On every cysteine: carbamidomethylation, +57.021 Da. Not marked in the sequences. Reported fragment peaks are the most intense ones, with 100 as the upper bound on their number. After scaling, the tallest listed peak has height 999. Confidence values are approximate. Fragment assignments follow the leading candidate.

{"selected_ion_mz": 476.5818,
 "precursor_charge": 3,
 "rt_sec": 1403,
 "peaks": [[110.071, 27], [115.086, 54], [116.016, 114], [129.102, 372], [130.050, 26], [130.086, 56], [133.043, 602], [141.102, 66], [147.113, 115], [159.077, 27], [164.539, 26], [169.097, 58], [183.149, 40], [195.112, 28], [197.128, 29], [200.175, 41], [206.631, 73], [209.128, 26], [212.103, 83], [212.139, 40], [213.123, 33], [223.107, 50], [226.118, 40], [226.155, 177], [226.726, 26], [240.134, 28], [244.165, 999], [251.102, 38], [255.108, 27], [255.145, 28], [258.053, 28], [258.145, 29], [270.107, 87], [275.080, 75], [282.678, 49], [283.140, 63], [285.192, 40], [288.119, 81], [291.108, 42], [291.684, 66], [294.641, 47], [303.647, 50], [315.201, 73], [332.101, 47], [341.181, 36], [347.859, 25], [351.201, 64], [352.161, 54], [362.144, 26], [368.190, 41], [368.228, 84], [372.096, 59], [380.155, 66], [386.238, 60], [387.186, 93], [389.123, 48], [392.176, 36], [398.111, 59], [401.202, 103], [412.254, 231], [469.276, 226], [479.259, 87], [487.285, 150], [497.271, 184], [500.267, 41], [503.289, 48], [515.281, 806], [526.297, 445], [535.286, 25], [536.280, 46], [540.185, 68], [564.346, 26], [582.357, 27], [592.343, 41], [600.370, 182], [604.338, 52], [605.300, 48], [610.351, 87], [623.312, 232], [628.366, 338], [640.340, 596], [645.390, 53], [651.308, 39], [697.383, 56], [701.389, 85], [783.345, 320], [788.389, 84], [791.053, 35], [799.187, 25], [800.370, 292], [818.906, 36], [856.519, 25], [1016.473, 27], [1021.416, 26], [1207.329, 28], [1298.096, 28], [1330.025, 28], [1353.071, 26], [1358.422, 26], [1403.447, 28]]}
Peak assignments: 147.113 y1 | 244.165 y2 | 315.201 y3 | 412.254 y4 | 206.631 y4^2 | 469.276 y5 | 526.297 y6 | 640.340 y7 | 800.370 y8 | 285.192 b3 | 386.238 b4 | 515.281 b5 | 258.145 b5^2 | 628.366 b6 | 788.389 b7 | 1016.473 b10 | 129.102 y1-H2O | 130.086 y1-NH3 | 226.155 y2-H2O | 623.312 y7-NH3 | 783.345 y8-NH3 | 392.176 y8-NH3^2 | 368.228 b4-H2O | 497.271 b5-H2O | 610.351 b6-H2O | 200.175 a2 | 487.285 a5 | 600.370 a6 | 141.102 int. PA-CO | 159.077 int. GT | 169.097 int. PA | 212.103 int. GGP | 226.118 int. GPA | 270.107 int. GTE-H2O | 275.080 int. CN | 283.140 int. GGPA | 288.119 int. GTE | 332.101 int. CNG | 387.186 int. VGTE | 389.123 int. CNGG | 401.202 int. GTEI | 133.043 imm(C(cam))
Assignment: KVGTEICNGGPAPK - very strong
Modified residues: only the fixed ones | Precursor error: -0.2 ppm | Explained intensity: 76% | Backbone bonds with an ion: 11 of 13 | Source protein: Rod cGMP-specific 3',5'-cyclic phosphodiesterase subunit beta (PDE6B, P35913) | Protein positions: 834-847 | Observed mass: 1426.724 Da | Residues whose order the peaks leave open: K1-G3

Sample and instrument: Material from Homo sapiens was analysed. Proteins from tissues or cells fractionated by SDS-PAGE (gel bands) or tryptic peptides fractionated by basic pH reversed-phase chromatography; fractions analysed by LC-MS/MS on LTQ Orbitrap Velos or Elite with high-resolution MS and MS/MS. Experimental condition: clinical group: histologically normal; time: adult; material: retina; extract: basic reversed-phase peptide fractionation; method: basic reversed-phase fractionation, LTQ Orbitrap Elite; fraction: 19. Digestion was done with trypsin. Fragmentation was done with HCD.